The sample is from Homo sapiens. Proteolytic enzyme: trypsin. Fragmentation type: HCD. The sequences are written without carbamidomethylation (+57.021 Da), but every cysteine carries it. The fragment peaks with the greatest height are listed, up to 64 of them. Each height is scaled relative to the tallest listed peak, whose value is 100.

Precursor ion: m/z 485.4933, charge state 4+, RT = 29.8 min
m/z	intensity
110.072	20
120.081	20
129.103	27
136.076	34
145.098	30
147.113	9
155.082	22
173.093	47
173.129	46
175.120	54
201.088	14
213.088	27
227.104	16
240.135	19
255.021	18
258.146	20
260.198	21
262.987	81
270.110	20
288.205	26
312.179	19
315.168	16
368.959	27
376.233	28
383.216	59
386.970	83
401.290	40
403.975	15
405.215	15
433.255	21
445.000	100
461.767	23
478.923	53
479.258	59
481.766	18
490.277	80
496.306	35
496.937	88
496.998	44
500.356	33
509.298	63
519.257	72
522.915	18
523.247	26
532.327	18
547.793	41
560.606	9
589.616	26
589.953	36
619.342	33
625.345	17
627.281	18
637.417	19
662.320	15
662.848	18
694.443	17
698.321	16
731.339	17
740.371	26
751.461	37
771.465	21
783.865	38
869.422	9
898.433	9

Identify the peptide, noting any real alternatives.
* KEFGGPDGGDGGNGGHVILR [99%]

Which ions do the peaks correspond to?
110.072 = immonium H | 120.081 = immonium F | 175.120 = y1 | 240.135 = b2-H2O | 258.146 = b2 | 270.110 = int. GPD | 288.205 = y2 | 376.233 = y7++ | 401.290 = y3 | 405.215 = b3 | 433.255 = y8++ | 461.767 = y9++ | 481.766 = y10-NH3++ | 490.277 = y10++ | 500.356 = y4 | 519.257 = b5 | 547.793 = y11++ | 637.417 = y5 | 662.320 = y14++ | 694.443 = y6 | 731.339 = b7 | 751.461 = y7